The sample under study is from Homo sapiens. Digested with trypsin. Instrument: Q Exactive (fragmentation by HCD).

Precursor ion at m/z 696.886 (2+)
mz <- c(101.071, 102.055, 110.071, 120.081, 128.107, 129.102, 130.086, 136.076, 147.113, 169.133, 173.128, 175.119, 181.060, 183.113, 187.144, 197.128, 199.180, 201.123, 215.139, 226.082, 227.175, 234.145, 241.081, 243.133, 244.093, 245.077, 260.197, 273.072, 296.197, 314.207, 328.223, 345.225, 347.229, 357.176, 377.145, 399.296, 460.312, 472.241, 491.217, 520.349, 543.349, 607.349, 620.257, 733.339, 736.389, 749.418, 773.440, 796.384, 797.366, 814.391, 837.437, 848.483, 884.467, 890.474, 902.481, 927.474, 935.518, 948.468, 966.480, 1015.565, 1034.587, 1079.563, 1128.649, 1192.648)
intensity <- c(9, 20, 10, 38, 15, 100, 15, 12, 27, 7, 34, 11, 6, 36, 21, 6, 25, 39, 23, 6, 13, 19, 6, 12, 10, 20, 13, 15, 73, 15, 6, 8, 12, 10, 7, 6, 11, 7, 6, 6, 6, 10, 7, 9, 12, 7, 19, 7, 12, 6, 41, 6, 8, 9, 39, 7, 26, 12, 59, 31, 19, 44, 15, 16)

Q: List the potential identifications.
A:
#1 VTLLETEM[Oxidation]LLSK (0.99)

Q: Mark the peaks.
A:
147.113,y1
234.145,y2
347.229,y3
460.312,y4
607.349,y5
736.389,y6
837.437,y7
966.480,y8
1079.563,y9
1192.648,y10
201.123,b2
314.207,b3
129.102,y1-H2O
130.086,y1-NH3
543.349,y5-CH4SO
773.440,y7-CH4SO
902.481,y8-CH4SO
948.468,y8-H2O
1015.565,y9-CH4SO
1128.649,y10-CH4SO
183.113,b2-H2O
296.197,b3-H2O
173.128,a2
187.144,int. TL-CO
197.128,int. TL-H2O
199.180,int. LL-CO
215.139,int. TL
227.175,int. LL
243.133,int. LE
328.223,int. TLL
491.217,int. TEM[Oxidation]L
102.055,imm. E
Further peaks fit a co-eluting peptide: QDLVKDDIKVSVNDFIIK, charge 3, m/z 697.06; its peaks: b2 244.093, y2 260.197, b3 357.176, y4 520.349, y6 749.418, b7 814.391, y7 848.483, b8 927.474, y8 935.518, y9 1034.587